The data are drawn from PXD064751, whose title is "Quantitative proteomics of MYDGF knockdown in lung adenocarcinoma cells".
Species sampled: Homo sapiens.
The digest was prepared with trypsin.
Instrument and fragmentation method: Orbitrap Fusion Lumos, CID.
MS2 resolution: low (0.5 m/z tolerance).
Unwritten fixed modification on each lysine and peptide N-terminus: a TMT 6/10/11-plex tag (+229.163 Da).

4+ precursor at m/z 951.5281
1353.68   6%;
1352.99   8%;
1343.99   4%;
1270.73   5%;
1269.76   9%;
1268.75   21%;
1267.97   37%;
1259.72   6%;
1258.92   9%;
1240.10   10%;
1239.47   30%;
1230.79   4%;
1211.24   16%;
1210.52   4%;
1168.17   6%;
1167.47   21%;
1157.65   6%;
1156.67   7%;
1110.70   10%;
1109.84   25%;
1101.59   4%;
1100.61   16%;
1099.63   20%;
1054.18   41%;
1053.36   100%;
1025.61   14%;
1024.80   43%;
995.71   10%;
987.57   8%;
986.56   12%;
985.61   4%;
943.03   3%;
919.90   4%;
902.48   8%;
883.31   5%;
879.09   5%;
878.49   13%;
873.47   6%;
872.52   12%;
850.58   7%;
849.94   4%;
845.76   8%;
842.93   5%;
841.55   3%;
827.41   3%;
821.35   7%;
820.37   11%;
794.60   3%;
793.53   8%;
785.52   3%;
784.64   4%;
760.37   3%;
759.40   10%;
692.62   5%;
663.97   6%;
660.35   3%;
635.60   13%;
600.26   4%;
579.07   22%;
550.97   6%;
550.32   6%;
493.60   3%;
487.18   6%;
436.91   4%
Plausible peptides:
1) TITDVINIGIGGSDLGPLM(ox)VTEALKPYSSGGPR (prob. 99%)
Chemical formula: C162[13C]8H282N40[15N]2O53S | Monoisotopic mass: 3802.0592 Da | Precursor error: +6.3 ppm | Backbone bonds with an ion: 13 of 32 | Protein: Glucose-6-phosphate isomerase (GPI, P06744) | Position in protein: 148-180 | Observed mass: 3802.083 Da | Order not shown by the fragments: T1-D4, G12-S13, P17-K25, P26-R33
Ions assigned:
1353.68   6% <n/a>;
1352.99   8% <y25++>;
1343.99   4% <n/a>;
1270.73   5% <n/a>;
1269.76   9% <n/a>;
1268.75   21% <n/a>;
1267.97   37% <y23++>;
1259.72   6% <n/a>;
1258.92   9% <n/a>;
1240.10   10% <n/a>;
1239.47   30% <y22++>;
1230.79   4% <n/a>;
1211.24   16% <n/a>;
1210.52   4% <n/a>;
1168.17   6% <n/a>;
1167.47   21% <y20++>;
1157.65   6% <b9 iso1>;
1156.67   7% <b9>;
1110.70   10% <n/a>;
1109.84   25% <y19++>;
1101.59   4% <n/a>;
1100.61   16% <b8 iso1>;
1099.63   20% <b8>;
1054.18   41% <n/a>;
1053.36   100% <y18++>;
1025.61   14% <n/a>;
1024.80   43% <y17++>;
995.71   10% <n/a>;
987.57   8% <b7 iso1>;
986.56   12% <b7>;
985.61   4% <n/a>;
943.03   3% <n/a>;
919.90   4% <n/a>;
902.48   8% <y25+++>;
883.31   5% <n/a>;
879.09   5% <n/a>;
878.49   13% <b16++>;
873.47   6% <b6 iso1>;
872.52   12% <b6>;
850.58   7% <n/a>;
849.94   4% <n/a>;
845.76   8% <n/a>;
842.93   5% <n/a>;
841.55   3% <n/a>;
827.41   3% <n/a>;
821.35   7% <y8 iso1>;
820.37   11% <y8>;
794.60   3% <n/a>;
793.53   8% <b14++>;
785.52   3% <n/a>;
784.64   4% <n/a>;
760.37   3% <b5 iso1>;
759.40   10% <b5>;
692.62   5% <n/a>;
663.97   6% <n/a>;
660.35   3% <b4>;
635.60   13% <b10++>;
600.26   4% <n/a>;
579.07   22% <b9++>;
550.97   6% <n/a>;
550.32   6% <n/a>;
493.60   3% <n/a>;
487.18   6% <n/a>;
436.91   4% <n/a>